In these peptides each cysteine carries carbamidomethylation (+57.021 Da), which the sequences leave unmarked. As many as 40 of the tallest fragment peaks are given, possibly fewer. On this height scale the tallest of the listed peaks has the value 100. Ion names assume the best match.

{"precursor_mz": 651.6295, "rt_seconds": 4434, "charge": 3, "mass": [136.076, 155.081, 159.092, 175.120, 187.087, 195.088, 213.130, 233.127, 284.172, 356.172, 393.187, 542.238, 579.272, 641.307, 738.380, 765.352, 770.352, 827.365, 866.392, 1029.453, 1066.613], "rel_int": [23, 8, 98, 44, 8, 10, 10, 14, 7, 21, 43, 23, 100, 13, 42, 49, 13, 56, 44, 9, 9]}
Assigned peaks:
y1 +R 175.120
y3 +SM 393.187
y4 +W 579.272
y5 +W 765.352
y6 +T 866.392
y7 +Y 1029.453
b3 +AFH 356.172
b5 +GE 542.238
b6 +V 641.307
b7 +E 770.352
b8 +G 827.365
internal-GP 155.081
internal-HG 195.088
imm. Y 136.076
imm. W 159.092
First choice: AFHGEVEGPYTWWSMR (confident)
Modifications: none | Chemical formula: C91H121N23O24S | Intensity explained: 86% | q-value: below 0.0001 | Residues whose order the peaks leave open: A1-H3, G4-E5, S14-M15

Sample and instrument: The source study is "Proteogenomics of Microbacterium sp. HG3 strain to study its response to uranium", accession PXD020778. This one is from Microbacterium sp. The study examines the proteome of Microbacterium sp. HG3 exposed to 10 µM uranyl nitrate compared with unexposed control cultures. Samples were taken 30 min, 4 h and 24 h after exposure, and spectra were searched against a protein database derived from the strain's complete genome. Recorded for this sample: strain: HG3. Proteolytic enzyme: trypsin. Recorded on Q Exactive HF.